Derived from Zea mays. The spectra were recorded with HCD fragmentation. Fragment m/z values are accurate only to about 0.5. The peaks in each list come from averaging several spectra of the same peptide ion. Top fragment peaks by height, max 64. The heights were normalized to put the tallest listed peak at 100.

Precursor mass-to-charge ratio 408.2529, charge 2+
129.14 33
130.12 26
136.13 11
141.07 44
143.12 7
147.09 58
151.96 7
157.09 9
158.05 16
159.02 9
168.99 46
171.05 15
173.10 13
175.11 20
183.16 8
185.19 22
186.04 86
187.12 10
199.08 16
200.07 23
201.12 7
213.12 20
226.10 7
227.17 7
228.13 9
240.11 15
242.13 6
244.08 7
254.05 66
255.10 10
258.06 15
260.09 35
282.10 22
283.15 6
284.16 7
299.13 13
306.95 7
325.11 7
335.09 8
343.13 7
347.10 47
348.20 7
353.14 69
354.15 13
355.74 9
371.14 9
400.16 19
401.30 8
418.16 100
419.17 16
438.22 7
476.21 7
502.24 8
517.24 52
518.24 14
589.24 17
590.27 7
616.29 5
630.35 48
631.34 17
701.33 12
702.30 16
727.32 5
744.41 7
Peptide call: ANLVASIK
How sure: 99%
Mods: none; Chemical formula: C36H66N10O11; Calculated monoisotopic mass: 814.4913 Da; Intensity explained: 46%; Cleavages seen: 7 of 7
Peak identities:
147.09  y1
158.05  a2
168.99  b2-NH3
186.04  b2
242.13  y2-H2O
260.09  y2
282.10  b3-NH3
299.13  b3
347.10  y3
418.16  y4
419.17  y4 isotope
517.24  y5
518.24  y5 isotope
630.35  y6
631.34  y6 isotope
727.32  y7-NH3
744.41  y7